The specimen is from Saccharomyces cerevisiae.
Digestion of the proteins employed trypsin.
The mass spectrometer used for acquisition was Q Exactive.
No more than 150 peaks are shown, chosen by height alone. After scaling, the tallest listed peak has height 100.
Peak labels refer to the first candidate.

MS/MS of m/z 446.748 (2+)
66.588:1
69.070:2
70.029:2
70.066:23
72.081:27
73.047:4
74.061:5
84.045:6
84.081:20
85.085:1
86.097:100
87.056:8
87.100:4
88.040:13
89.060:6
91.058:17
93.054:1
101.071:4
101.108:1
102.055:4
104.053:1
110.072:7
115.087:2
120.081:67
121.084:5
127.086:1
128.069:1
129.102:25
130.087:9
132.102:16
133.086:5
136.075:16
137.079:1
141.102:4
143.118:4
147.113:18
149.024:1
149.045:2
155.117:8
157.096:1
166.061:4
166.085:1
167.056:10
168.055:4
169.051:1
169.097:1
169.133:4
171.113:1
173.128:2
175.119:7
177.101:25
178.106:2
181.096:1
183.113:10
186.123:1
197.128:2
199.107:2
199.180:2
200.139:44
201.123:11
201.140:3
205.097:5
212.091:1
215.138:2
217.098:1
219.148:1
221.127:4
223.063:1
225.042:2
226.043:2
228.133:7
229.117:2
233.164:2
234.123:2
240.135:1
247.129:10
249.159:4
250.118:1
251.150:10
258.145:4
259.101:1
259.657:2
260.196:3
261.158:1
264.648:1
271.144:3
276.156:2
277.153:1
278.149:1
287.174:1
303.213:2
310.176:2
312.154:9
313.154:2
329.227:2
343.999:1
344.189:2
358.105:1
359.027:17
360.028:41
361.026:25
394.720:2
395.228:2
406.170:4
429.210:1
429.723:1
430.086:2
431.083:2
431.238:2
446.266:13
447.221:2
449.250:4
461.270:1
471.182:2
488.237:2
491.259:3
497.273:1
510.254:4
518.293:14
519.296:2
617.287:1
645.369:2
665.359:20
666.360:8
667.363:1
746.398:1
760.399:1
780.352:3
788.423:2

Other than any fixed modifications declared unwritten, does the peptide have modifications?
Modifications to report: none.

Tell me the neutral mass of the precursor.
It comes to 891.481 Da, via (m/z − 1.00728) × 2.

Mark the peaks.
147.113 (y1), 260.196 (y2), 461.270 (y4), 518.293 (y5), 665.359 (y6), 228.133 (b2), 129.102 (y1-H2O), 130.087 (y1-NH3), 87.056 (a1), 200.139 (a2), 259.101 (int. GSN), 406.170 (int. FGSN), 84.081 (immonium K-NH3), 86.097 (immonium L/I), 101.108 (immonium K), 120.081 (immonium F), 85.085 (immonium K-NH3 iso1), 87.100 (immonium L/I iso1), 121.084 (immonium F iso1), 201.140 (a2 iso1), 519.296 (y5 iso1), 666.360 (y6 iso1), 667.363 (y6 iso2)

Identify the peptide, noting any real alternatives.
#1 NLFGSNIK (confidence 95%)